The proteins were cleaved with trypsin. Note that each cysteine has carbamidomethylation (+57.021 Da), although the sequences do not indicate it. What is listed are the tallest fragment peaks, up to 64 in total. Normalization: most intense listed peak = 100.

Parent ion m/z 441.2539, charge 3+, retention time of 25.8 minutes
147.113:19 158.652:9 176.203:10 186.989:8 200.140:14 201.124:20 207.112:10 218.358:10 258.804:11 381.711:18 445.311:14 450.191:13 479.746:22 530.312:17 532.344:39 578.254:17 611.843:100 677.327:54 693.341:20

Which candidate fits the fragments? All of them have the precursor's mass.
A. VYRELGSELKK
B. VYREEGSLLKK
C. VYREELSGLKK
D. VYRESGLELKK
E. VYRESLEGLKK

C, that is, VYREELSGLKK.

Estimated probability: 99%
Ions assigned: 147.113 y1, 445.311 y4, 532.344 y5, 530.312 y9++, 611.843 y10++, 677.327 b5, 201.124 internal-LS, 578.254 internal-YREE